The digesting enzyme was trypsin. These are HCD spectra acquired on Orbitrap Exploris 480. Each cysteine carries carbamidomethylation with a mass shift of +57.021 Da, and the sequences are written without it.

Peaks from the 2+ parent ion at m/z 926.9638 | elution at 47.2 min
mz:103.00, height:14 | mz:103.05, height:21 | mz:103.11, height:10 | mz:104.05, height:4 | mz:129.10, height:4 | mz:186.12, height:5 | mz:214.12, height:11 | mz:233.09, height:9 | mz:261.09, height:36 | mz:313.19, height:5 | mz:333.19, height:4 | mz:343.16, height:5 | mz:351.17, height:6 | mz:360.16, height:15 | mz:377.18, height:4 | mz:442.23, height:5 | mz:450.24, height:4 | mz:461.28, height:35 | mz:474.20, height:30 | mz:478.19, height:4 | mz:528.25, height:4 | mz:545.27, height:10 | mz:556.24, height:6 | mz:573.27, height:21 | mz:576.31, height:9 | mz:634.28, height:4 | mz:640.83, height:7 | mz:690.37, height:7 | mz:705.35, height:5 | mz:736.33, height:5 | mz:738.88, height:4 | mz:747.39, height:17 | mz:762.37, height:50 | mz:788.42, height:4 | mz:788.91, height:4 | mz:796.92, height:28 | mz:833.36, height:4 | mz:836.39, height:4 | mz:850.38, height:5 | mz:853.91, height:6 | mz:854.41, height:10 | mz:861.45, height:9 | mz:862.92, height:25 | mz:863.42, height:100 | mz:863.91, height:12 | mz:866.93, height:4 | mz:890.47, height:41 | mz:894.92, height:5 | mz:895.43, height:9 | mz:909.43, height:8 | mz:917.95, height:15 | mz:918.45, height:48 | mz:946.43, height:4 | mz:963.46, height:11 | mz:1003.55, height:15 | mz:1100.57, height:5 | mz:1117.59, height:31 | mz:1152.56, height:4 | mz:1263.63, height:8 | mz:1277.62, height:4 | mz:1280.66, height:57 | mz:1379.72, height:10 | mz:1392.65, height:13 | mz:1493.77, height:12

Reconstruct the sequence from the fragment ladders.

For precursor m/z 926.9638 and charge 2+: neutral mass 1851.913 Da.

Stepping through the y ions from the C-terminus, beginning from water plus a proton (19.018):
y? 461.28: +442.26 = residues left unassigned
y? 576.31: +115.03 = D
y? 705.35: +129.04 = E
y? 762.37: +57.02 = G
y? 890.47: +128.10 = K
y? 1003.55: +113.08 = L/I
y? 1117.59: +114.04 = N
y? 1280.66: +163.07 = Y
y? 1379.72: +99.06 = V
y? 1493.77: +114.05 = N
From the final y ion to the full peptide (MH+): 359.15 = residues left unassigned

b ladder, read from the N-terminal end, beginning with a proton (1.007):
b2 261.09: +260.08 = perhaps E + M (order unknown)
b3 360.16: +99.07 = V
b4 474.20: +114.04 = N
b5 573.27: +99.07 = V
b6 736.33: +163.06 = Y
b7 850.38: +114.05 = N
b8 963.46: +113.08 = L/I
b? 1277.62: +314.16 = perhaps K + W (order unknown)
b? 1392.65: +115.03 = D
Step from the last b ion to MH+ less water: 442.26 = residues left unassigned

Sequence with mass gaps: [260.08 Da]VNVYNLKGED[442.26 Da]. Leu and Ile weigh the same, so both are written L.

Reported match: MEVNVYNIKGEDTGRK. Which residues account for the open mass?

260.08 = ME (calculated 260.083)
442.26 = TGRK (calculated 442.265)
Its calculated mass is 1851.915 Da, and the precursor gives 1851.913.

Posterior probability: 99%
Interpreted peaks: 1280.66 [y11] | 762.37 [y7] | 918.45 [precursor-NH3++] | 890.47 [y8] | 261.09 [b2] | 461.28 [y4] | 1117.59 [y10] | 474.20 [b4] | 796.92 [y14++] | 573.27 [b5] | 747.39 [y13++] | 1003.55 [y9] | 917.95 [precursor-H2O++] | 360.16 [b3] | 1392.65 [b12] | 1493.77 [y13] | 963.46 [b8] | 214.12 [VN internal] | 854.41 [b15++ iso1] | 1379.72 [y12] | 545.27 [a5] | 233.09 [a2] | 576.31 [y5] | 861.45 [y15++] | 1263.63 [y11-NH3] | 640.83 [y11++] | 690.37 [y12++] | 853.91 [b15++] | 556.24 [b5-NH3] | 736.33 [b6] | 1100.57 [y10-NH3] | 850.38 [b7] | 313.19 [VNV internal] | 705.35 [y6] | 186.12 [KG internal] | 442.23 [EVNV internal] | 343.16 [EVN internal] | 129.10 [y1-H2O] | 788.42 [y14-NH3++] | 946.43 [b8-NH3] | 104.05 [immonium M] | 833.36 [b7-NH3] | 1277.62 [b11] | 738.88 [y13-NH3++] | 377.18 [NVY internal]